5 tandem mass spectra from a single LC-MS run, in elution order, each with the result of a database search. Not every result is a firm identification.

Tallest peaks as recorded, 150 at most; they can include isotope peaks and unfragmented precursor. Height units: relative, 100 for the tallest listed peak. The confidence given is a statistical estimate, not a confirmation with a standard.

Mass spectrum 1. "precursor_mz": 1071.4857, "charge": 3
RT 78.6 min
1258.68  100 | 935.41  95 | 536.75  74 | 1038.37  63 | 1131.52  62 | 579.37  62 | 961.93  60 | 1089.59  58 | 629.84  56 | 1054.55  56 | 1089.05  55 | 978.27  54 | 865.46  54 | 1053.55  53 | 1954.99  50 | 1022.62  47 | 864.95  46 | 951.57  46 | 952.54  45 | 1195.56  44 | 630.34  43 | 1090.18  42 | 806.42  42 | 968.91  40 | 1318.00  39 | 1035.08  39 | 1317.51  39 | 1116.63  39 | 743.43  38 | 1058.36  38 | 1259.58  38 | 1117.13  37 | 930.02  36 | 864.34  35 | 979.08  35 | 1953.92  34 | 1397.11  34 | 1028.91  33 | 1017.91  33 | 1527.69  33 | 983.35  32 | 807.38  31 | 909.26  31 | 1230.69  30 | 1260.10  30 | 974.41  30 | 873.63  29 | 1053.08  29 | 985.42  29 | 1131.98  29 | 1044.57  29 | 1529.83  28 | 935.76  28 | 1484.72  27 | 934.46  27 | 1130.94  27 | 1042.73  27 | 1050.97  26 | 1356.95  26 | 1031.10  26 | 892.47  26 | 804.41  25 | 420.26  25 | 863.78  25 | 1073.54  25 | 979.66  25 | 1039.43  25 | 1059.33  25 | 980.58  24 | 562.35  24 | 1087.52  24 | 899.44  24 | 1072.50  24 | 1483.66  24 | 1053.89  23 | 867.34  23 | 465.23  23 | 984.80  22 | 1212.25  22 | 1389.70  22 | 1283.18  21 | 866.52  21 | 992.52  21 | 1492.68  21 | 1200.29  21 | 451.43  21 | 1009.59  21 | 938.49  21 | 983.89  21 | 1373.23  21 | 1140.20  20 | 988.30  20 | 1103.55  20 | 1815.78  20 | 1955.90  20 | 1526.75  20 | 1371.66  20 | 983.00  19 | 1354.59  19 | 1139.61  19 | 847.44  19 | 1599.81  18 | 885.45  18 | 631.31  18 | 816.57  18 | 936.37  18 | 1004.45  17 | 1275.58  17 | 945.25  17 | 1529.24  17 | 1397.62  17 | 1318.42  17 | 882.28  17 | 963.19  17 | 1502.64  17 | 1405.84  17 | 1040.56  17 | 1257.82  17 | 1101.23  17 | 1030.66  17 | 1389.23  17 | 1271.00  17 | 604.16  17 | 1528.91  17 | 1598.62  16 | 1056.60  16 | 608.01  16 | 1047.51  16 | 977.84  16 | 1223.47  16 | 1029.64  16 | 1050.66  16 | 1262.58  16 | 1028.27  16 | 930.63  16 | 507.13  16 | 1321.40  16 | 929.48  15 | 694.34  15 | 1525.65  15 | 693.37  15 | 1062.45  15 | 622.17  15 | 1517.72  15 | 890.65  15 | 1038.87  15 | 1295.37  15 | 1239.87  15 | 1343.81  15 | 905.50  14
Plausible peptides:
1. (tmtpro)-DTWVEHWPEEDEC(cam)QDEENQK(tmtpro) as its M+1 isotope - 0.85
Explained intensity: 27%
Ions assigned: 420.26 is b_1, 451.43 is y_1, 536.75 is b_6 2+, 562.35 is y_2-NH3, 579.37 is y_2, 629.84 is b_7 2+, 693.37 is y_3, 804.41 is y_4-H2O, 806.42 is b_4, 864.34 is y_11 2+, 934.46 is y_5-NH3, 935.41 is b_5, 951.57 is y_5, 1009.59 is b_13 2+, 1054.55 is b_6-H2O, 1073.54 is b_14 2+, 1130.94 is b_15 2+, 1195.56 is b_16 2+, 1258.68 is b_7, 1259.58 is b_7 isotope, 1260.10 is b_17 2+, 1317.51 is b_18 2+, 1354.59 is y_8, 1483.66 is y_9, 1484.72 is b_9, 1598.62 is y_10, 1599.81 is y_10 isotope, 1953.92 is y_13, 1954.99 is y_13 isotope

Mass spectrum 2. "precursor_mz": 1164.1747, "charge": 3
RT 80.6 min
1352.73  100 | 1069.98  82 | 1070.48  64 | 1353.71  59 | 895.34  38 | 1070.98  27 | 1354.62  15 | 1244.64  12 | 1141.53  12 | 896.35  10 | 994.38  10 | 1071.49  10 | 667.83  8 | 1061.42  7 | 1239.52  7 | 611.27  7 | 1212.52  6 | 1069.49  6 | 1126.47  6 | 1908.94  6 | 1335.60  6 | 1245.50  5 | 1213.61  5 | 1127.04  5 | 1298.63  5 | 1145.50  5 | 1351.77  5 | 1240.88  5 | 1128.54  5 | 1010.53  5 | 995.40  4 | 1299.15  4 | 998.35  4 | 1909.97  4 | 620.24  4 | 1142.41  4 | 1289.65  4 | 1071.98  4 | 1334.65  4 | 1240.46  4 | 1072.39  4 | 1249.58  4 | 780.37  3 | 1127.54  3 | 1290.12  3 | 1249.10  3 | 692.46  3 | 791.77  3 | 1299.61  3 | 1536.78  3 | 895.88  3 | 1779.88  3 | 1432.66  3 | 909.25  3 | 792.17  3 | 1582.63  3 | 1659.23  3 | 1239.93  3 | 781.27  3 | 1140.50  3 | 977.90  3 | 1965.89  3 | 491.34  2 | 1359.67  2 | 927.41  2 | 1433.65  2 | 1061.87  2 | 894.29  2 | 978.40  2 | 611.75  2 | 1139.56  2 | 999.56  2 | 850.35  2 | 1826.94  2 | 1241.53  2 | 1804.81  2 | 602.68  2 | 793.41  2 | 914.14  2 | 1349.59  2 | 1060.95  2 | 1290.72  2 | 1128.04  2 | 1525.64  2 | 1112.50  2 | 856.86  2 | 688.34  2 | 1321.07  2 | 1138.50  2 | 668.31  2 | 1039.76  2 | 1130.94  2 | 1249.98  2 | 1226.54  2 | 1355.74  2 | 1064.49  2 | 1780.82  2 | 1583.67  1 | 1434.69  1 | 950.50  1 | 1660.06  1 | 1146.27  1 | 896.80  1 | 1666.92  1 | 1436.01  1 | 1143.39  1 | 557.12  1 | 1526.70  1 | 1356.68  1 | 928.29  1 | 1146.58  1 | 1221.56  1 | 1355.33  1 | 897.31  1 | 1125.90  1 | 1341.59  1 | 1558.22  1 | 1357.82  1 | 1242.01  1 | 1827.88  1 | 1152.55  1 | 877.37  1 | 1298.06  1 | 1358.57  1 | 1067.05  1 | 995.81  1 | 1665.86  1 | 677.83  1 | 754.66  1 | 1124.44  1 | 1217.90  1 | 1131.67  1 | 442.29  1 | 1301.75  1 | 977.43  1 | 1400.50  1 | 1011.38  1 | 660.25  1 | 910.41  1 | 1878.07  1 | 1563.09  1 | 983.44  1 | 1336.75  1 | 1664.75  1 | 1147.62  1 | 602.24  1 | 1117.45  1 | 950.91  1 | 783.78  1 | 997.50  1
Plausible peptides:
1. (tmtpro)-WSNTGC(cam)QTLPSQDEGPSEAFVNC(cam)DEN(deam)SR - 0.55
2. (tmtpro)-WSNTGC(cam)QTLPSQDEGPSEAFVN(deam)C(cam)DENSR - 0.35
The site of the modification is ambiguous.
From protein: Polymeric immunoglobulin receptor (PIGR, F6WY82)
Location: 498-525
Taxon: Macaca mulatta
Ions assigned (best match): 491.34 is b_1, 692.46 is b_3, 791.77 is y_14 2+, 895.34 is y_7, 977.90 is y_17 2+, 994.38 is y_8, 995.40 is y_8 isotope, 1010.53 is b_6, 1011.38 is b_6 isotope, 1069.98 is y_19 2+, 1126.47 is y_20 2+, 1141.53 is y_9, 1142.41 is y_9 isotope, 1212.52 is y_10, 1213.61 is y_10 isotope, 1239.52 is b_8, 1249.10 is b_20 2+, 1289.65 is b_21-H2O 2+, 1298.63 is b_21 2+, 1334.65 is b_9-H2O, 1352.73 is b_9, 1353.71 is b_9 isotope, 1432.66 is b_10-NH3, 1433.65 is b_10-NH3 isotope, 1536.78 is b_11, 1582.63 is y_14, 1583.67 is y_14 isotope, 1779.88 is b_13, 1780.82 is b_13 isotope, 1908.94 is b_14, 1909.97 is b_14 isotope, 1965.89 is b_15

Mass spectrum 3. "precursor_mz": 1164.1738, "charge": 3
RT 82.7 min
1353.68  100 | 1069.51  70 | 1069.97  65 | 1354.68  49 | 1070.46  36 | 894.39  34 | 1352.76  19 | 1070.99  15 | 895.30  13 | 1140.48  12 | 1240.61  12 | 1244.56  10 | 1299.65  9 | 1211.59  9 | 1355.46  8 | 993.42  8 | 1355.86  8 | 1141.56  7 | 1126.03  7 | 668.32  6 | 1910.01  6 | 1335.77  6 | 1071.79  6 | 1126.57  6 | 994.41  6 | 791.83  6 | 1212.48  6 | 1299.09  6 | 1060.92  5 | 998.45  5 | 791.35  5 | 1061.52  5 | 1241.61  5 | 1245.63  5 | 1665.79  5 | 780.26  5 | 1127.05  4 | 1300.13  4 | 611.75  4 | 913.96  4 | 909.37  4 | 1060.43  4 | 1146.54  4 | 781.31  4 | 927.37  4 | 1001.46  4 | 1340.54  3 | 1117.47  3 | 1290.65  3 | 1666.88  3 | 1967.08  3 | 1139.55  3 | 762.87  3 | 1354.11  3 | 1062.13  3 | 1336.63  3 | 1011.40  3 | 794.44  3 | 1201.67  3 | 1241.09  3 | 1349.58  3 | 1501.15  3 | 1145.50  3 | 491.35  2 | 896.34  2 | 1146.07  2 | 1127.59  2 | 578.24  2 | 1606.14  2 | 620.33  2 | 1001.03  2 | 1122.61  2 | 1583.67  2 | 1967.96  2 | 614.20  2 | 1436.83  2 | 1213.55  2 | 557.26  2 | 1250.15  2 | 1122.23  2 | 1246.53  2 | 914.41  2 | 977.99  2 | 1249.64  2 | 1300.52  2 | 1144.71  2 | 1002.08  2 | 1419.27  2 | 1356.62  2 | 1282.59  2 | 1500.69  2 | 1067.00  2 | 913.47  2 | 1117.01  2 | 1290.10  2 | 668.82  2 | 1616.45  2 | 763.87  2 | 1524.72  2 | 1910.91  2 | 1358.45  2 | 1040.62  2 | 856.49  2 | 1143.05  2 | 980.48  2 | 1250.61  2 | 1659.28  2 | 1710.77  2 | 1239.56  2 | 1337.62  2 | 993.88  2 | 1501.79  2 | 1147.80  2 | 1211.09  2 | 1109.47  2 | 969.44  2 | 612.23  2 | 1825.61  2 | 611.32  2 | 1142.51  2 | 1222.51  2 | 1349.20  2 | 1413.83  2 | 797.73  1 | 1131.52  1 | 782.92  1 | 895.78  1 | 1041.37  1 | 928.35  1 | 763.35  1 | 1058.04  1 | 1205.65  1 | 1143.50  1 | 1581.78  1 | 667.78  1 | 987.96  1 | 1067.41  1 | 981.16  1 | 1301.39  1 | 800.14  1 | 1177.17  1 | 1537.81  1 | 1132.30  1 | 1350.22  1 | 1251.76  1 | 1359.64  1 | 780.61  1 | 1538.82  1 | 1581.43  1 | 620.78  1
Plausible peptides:
1. (tmtpro)-WSN(deam)TGC(cam)QTLPSQDEGPSEAFVNC(cam)DENSR - 0.80
2. (tmtpro)-WSNTGC(cam)Q(deam)TLPSQDEGPSEAFVNC(cam)DENSR - 0.10
The site of the modification is ambiguous.
From protein: Polymeric immunoglobulin receptor (PIGR, F6WY82)
Location: 498-525
Taxon: Macaca mulatta
Ions assigned (best match): 491.35 is b_1, 620.33 is y_5, 762.87 is y_13 2+, 780.26 is y_6, 791.35 is y_14 2+, 794.44 is b_4, 894.39 is y_7, 895.30 is y_7 isotope, 993.42 is y_8, 1011.40 is b_6, 1069.51 is y_19 2+, 1126.03 is y_20 2+, 1139.55 is b_7, 1140.48 is y_9, 1141.56 is y_9 isotope, 1211.59 is y_10, 1212.48 is y_10 isotope, 1240.61 is b_8 or y_22 2+, 1299.09 is b_21 2+, 1335.77 is b_9-H2O, 1353.68 is b_9, 1665.79 is b_12, 1666.88 is b_12 isotope, 1910.01 is b_14, 1910.91 is b_14 isotope

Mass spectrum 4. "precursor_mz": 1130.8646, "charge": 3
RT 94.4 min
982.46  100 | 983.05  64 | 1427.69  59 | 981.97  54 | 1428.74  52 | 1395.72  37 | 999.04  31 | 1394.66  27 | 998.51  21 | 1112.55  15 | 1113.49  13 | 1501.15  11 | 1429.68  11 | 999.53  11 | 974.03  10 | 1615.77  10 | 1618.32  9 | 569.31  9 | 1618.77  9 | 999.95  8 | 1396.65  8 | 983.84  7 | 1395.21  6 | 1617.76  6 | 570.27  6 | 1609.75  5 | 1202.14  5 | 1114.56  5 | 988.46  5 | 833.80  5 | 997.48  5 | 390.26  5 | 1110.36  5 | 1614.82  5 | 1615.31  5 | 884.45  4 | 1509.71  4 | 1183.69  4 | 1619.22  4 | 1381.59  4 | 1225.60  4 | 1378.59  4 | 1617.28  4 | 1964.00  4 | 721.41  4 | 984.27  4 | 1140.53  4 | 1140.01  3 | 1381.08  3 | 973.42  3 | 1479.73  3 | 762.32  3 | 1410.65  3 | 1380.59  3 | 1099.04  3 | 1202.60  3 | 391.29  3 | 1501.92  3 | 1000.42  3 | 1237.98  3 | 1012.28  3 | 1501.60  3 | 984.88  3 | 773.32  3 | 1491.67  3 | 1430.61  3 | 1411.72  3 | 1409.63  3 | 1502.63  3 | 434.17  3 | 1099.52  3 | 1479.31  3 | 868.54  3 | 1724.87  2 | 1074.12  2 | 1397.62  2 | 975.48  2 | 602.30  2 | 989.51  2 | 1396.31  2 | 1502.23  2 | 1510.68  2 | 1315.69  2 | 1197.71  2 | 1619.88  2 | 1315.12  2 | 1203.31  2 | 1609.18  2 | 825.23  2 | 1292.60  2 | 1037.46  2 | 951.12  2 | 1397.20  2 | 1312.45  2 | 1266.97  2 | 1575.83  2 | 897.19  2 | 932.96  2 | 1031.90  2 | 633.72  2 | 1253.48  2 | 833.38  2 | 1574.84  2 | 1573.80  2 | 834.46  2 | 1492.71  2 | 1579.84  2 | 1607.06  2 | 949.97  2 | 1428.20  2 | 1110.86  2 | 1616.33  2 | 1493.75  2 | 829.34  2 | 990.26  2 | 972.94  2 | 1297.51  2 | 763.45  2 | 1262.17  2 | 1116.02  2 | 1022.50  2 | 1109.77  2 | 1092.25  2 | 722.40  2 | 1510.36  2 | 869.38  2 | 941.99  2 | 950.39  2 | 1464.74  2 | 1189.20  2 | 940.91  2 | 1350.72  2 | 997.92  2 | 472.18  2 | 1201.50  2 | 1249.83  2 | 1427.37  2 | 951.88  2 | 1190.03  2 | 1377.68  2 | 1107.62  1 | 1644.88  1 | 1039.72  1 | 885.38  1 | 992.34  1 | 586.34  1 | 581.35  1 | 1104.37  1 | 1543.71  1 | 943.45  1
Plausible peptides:
1. (tmtpro)-ESTVFEDLSDPAERDN(deam)YELLC(cam)PDNTR - 0.55
2. (tmtpro)-ESTVFEDLSDPAER(cit)DNYELLC(cam)PDNTR - 0.30
The site of the modification is ambiguous.
Ions assigned (best match): 390.26 is y_3, 434.17 is b_1, 602.30 is y_5, 721.41 is b_4, 722.40 is b_4 isotope, 762.32 is y_6, 763.45 is y_6 isotope, 868.54 is b_5, 869.38 is b_5 isotope, 982.46 is y_16 2+, 988.46 is y_8, 989.51 is y_8 isotope, 997.48 is b_6, 998.51 is b_15 2+, 1099.52 is y_9-H2O, 1112.55 is b_7, 1113.49 is b_7 isotope, 1140.01 is y_19 2+, 1202.14 is b_18 2+, 1225.60 is b_8, 1315.12 is b_20 2+, 1378.59 is y_11-NH3, 1395.21 is b_21 2+, 1395.72 is y_11, 1409.63 is b_10-H2O, 1427.69 is b_10, 1479.31 is y_25 2+, 1501.15 is b_23 2+, 1724.87 is b_13, 1964.00 is y_16

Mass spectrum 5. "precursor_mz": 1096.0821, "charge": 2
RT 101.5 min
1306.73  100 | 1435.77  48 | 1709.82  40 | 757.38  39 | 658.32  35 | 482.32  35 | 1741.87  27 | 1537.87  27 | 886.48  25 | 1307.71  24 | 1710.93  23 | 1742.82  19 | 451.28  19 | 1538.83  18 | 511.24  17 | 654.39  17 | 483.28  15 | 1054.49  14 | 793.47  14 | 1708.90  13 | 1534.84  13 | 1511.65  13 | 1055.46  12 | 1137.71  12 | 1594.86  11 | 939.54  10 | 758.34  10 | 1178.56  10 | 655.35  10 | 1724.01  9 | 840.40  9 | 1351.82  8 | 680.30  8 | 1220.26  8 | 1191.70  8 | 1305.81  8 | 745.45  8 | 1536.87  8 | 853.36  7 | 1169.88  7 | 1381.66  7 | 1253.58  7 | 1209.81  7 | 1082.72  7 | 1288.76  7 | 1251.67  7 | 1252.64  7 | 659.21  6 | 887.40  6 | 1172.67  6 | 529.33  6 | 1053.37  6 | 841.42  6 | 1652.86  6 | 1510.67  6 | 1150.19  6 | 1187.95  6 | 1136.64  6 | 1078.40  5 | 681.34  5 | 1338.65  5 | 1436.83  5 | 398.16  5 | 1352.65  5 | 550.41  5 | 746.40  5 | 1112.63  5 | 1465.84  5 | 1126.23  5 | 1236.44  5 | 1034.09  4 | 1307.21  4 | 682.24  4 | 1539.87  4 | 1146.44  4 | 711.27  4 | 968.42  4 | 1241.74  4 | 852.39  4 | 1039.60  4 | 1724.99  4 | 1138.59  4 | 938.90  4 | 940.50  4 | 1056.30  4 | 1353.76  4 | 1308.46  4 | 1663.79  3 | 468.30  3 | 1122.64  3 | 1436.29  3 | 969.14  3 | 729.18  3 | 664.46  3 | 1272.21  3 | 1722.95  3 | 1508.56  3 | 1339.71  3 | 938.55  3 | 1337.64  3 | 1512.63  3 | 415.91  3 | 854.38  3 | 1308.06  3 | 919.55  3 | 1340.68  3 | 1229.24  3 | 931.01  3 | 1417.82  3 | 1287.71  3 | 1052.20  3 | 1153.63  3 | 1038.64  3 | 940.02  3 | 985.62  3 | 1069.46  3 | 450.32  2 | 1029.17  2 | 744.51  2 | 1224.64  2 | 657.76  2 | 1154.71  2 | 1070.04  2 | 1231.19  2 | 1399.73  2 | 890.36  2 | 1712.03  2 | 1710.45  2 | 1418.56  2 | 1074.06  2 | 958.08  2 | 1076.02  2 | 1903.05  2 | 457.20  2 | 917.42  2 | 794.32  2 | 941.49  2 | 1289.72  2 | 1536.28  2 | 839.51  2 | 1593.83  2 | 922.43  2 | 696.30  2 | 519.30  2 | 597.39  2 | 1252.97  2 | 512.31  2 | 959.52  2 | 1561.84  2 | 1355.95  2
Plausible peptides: no reliable match

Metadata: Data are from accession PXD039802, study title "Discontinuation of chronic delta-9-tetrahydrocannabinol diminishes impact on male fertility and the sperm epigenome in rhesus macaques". Species of origin: Macaca mulatta. Sample conditions: run type: fraction series; material: seminal fluid; mixed conditions: pre-THC, moderate THC, heavy THC and post-discontinuation samples plus pooled reference. The protein sample was treated with trypsin for digestion. Instrument used: Orbitrap Fusion. Low-resolution MS/MS; allow 0.5 m/z on fragment masses.